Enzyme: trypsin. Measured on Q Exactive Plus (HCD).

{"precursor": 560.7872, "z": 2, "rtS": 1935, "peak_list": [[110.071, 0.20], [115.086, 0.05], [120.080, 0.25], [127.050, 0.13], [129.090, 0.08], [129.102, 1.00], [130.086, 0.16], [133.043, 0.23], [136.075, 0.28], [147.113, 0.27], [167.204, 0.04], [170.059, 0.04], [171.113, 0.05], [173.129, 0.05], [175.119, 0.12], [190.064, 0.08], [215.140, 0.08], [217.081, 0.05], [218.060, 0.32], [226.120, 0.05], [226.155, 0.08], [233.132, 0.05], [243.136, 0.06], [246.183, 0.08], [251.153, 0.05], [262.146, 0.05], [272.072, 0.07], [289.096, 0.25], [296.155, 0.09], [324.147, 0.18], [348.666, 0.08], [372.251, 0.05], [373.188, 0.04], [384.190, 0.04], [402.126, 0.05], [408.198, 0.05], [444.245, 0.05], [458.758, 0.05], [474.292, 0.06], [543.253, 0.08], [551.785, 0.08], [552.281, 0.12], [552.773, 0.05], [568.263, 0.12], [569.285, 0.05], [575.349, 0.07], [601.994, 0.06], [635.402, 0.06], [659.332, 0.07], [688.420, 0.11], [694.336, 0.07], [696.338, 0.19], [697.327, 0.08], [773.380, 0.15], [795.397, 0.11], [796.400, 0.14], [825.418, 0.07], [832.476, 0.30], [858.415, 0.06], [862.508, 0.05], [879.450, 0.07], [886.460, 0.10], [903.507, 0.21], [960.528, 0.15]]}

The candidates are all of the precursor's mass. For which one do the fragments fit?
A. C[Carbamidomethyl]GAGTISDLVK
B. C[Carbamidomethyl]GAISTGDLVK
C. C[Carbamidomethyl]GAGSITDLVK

C fits best. In terms of matched b and y ions, the counts are 8 for A, 8 for B and 10 for C.

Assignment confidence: confident
Fragment ions:
129.102  y1-18
130.086  y1-17
133.043  a1
147.113  y1
190.064  a2
218.060  b2
246.183  y2
289.096  b3
474.292  y4
551.785  parent-18^2
552.281  parent-17^2
575.349  y5
688.420  y6
832.476  y8
903.507  y9
960.528  y10